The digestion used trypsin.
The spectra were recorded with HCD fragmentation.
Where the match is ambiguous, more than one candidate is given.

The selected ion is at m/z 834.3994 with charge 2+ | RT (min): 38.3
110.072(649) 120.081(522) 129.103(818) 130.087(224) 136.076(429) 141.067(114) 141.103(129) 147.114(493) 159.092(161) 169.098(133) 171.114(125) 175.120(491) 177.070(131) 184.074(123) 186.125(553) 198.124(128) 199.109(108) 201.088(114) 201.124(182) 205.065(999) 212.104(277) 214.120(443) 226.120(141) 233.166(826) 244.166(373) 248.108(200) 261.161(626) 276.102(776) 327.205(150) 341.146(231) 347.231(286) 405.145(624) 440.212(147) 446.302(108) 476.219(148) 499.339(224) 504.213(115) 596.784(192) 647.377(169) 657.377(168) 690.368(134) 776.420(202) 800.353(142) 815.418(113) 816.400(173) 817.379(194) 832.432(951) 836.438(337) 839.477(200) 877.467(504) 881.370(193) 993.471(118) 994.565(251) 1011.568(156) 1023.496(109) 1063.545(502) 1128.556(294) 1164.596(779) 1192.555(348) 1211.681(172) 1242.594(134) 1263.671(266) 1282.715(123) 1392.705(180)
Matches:
1) M[+15.9949]GAEVTWTENSVTVK (0.99)
Chemical formula: C71H114N18O26S; Theoretical neutral mass: 1666.7872 Da; Cleavages seen: 11 of 14; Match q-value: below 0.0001
Annotation:
y1-H2O	129.10
y1-NH3	130.09
b2-CH4SO	141.07
y1	147.11
W immonium	159.09
a2	177.07
b2	205.07
b3-CH4SO	212.10
a3	248.11
b3	276.10
b4-CH4SO	341.15
y3	347.23
b4	405.15
y4	446.30
a5	476.22
b5	504.21
y6	647.38
y7	776.42
y8	877.47
y9	1063.55
y10	1164.60
y11	1263.67
y12	1392.71